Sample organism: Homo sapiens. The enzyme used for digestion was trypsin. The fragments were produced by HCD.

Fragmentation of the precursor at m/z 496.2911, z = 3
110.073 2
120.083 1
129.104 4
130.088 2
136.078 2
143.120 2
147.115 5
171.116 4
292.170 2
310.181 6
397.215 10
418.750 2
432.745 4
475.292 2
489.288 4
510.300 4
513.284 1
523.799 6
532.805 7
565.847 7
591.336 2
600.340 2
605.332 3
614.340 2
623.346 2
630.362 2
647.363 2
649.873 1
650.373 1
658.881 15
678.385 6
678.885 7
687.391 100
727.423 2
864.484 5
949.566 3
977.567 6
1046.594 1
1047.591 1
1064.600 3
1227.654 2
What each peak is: 136.078 -> imm(Y) | 143.120 -> a2 | 171.116 -> b2 | 565.847 -> y9++ | 649.873 -> y11-H2O++ | 650.373 -> y11-NH3++ | 658.881 -> y11++ | 678.385 -> y12-H2O++ | 678.885 -> y12-H2O++ isotope | 687.391 -> y12++
Top candidate: IGGELRIGKQPYR
Certainty: high
Chemical formula: C66H111N21O18
Calculated monoisotopic mass: 1485.8416 Da
From protein: Protein LRATD2 (LRATD2, Q96KN1)
Location: 217-229
Protein's organism: Homo sapiens
Precursor neutral mass: 1485.851 Da
Residues the ladder does not order: G3-E4, L5-R13